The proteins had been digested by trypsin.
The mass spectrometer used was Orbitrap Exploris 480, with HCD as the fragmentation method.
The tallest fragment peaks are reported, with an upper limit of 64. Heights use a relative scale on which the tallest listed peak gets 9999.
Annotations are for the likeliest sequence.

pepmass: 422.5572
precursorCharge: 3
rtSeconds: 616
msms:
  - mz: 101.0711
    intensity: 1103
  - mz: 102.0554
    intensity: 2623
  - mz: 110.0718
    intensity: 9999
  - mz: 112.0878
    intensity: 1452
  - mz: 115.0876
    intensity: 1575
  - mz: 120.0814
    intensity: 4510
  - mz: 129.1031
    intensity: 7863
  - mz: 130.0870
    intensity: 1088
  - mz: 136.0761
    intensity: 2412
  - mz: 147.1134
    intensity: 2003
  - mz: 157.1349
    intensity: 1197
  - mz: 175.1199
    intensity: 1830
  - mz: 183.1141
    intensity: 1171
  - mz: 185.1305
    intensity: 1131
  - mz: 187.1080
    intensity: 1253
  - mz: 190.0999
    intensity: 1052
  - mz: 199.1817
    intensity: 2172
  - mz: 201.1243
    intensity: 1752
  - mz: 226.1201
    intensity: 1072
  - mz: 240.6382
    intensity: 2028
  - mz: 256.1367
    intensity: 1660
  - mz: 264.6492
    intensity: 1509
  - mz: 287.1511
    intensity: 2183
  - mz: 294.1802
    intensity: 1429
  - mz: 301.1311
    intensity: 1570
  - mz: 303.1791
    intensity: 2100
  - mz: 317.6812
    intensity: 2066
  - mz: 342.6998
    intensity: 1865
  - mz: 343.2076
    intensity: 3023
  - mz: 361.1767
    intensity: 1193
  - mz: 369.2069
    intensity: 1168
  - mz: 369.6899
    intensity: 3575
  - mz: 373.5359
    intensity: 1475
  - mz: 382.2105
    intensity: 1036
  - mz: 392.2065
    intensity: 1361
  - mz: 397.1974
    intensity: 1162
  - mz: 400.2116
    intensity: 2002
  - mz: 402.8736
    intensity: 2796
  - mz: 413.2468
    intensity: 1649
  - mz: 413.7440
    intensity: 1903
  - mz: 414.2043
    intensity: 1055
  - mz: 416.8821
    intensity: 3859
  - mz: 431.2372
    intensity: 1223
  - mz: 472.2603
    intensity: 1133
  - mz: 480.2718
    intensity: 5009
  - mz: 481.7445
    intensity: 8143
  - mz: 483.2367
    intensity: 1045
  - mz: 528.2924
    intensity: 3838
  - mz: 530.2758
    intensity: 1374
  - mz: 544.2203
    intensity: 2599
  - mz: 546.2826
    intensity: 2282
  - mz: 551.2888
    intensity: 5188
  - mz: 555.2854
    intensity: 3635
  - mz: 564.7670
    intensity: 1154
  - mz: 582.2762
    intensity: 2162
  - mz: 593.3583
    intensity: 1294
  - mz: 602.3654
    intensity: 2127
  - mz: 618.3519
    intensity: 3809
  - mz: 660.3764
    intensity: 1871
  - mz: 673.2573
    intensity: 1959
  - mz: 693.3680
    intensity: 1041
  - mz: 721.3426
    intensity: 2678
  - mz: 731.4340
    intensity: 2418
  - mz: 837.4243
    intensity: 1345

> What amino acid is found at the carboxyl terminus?
The residue is arginine (R).

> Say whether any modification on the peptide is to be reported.
No.

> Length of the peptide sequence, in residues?
The peptide is 10 residues long.

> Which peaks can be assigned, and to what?
175.1199 y1
303.1791 y3
431.2372 y4
528.2924 y5
264.6492 y5++
342.6998 y6++
400.2116 y7++
481.7445 y8++
373.5359 y9+++
582.2762 b4
369.6899 b5++
546.2826 b9++
256.1367 y5-NH3++
551.2888 y9-NH3++
287.1511 b2-NH3
721.3426 b5-NH3
361.1767 b5-NH3++
416.8821 prec-NH3+++
101.0711 immonium Q
112.0878 immonium R-NH3
120.0814 immonium F
136.0761 immonium Y

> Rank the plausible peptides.
FRYDRPQAGR (0.99)